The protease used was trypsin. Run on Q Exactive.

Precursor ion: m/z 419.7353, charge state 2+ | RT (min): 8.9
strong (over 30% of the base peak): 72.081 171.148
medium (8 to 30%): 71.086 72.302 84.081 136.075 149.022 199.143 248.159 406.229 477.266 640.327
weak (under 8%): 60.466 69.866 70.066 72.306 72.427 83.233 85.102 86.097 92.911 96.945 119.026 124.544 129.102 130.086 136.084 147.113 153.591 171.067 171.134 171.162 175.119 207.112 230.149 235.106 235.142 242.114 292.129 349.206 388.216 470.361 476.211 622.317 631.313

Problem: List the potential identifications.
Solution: VVYAGTTK, probability 99%

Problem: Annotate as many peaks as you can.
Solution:
- immonium V, 72.08
- immonium K-NH3, 84.08
- y1-H2O+, 129.10
- y1-NH3+, 130.09
- immonium Y, 136.08
- y1+, 147.11
- a2+, 171.15
- b2+, 199.14
- int. YA-CO, 207.11
- y2-H2O+, 230.15
- int. YA, 235.11
- y2+, 248.16
- int. YAG, 292.13
- y3+, 349.21
- y4-H2O+, 388.22
- y4+, 406.23
- y5+, 477.27
- y6-H2O+, 622.32
- y6+, 640.33

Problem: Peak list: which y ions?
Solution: y1, y2, y3, y4, y5 and y6.

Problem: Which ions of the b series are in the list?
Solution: b2.

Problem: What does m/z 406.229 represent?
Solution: At m/z 406.229: y4+, corresponding to the last 4 residues (GTTK), charge 1+.

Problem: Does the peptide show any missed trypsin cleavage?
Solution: None.